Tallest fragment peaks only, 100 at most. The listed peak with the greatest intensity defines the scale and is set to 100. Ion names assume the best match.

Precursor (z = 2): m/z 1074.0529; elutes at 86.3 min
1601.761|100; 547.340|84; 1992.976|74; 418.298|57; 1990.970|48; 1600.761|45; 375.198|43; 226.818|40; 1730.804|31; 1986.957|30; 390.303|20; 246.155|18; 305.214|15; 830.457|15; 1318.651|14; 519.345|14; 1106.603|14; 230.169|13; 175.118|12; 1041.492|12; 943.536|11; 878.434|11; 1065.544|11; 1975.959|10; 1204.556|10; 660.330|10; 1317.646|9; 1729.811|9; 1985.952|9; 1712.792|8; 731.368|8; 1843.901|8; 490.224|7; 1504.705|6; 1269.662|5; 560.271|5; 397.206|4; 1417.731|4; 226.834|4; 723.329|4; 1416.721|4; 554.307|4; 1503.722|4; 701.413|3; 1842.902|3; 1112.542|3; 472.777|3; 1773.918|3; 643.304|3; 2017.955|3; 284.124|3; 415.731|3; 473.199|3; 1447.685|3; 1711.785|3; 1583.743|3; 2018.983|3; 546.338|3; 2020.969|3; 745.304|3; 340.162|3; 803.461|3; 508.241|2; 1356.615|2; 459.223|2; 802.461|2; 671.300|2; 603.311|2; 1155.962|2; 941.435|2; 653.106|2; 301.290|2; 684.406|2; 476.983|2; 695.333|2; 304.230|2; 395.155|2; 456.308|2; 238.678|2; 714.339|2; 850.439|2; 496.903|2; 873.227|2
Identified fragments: {"175.118": "y(1)", "246.155": "y(2)", "284.124": "internal EPG", "305.214": "tag ion", "375.198": "y(3)", "390.303": "a(1)", "397.206": "internal PGEL", "418.298": "b(1)", "473.199": "y(4)-NH3", "490.224": "y(4)", "519.345": "a(2)", "547.340": "b(2)", "560.271": "internal PGELY", "603.311": "y(5)", "643.304": "y(6)-NH3", "660.330": "y(6)", "701.413": "b(4)", "714.339": "y(7)-NH3", "723.329": "internal PGELYY", "731.368": "y(7)", "802.461": "a(5)", "830.457": "b(5)", "878.434": "y(8)", "943.536": "b(6)", "1041.492": "y(9)", "1065.544": "precursor-NH3^2", "1106.603": "b(7)", "1204.556": "y(10)", "1269.662": "b(8)", "1317.646": "y(11)", "1318.651": "y(11) iso1", "1416.721": "b(9)", "1417.731": "b(9) iso1", "1583.743": "y(14)-NH3", "1600.761": "y(14)", "1711.785": "y(15)-H2O", "1729.811": "y(15)"}
Candidate peptides:
1) [TMTpro]-LEPGELYYFAGIDEAR (0.99)
PTMs: a TMTpro tag on the N-terminus; Theoretical neutral mass: 2146.0907 Da; Cleavages seen: 14 of 15; Order taken from the database: P3-G4

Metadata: Enzyme used for proteolysis: trypsin. Which instrument? Orbitrap Fusion Lumos.